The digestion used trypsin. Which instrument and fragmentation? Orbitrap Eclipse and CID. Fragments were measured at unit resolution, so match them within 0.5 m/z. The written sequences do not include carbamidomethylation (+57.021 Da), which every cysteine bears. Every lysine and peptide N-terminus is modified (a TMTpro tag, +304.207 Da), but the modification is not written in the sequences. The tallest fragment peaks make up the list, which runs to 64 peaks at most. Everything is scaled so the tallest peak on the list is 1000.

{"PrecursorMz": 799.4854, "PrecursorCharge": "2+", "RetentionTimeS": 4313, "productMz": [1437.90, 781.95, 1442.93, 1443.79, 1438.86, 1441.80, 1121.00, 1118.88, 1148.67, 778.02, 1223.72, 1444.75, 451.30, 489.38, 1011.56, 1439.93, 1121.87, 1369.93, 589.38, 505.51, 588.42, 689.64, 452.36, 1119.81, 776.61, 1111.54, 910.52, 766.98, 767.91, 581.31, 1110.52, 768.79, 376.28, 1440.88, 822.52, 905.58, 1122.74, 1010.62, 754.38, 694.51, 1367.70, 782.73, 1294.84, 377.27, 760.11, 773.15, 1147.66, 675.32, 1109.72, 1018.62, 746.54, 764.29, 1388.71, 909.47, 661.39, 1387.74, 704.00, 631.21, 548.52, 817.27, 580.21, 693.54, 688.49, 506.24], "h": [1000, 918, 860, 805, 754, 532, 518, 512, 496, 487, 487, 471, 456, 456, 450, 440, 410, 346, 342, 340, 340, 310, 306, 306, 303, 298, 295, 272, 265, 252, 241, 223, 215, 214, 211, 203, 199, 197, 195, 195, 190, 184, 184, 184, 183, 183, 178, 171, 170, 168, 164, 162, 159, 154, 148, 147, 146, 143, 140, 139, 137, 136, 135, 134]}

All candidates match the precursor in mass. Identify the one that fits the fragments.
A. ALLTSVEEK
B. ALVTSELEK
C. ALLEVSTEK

B, that is, ALVTSELEK.

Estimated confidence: 99%
Peaks accounted for:
451.30: y1
489.38: b2
588.42: b3
689.64: b4
776.61: b5
376.28: b1
822.52: y4
905.58: b6
1010.62: y6
1147.66: b8
1109.72: y7
1018.62: b7
909.47: y5
580.21: y2
693.54: y3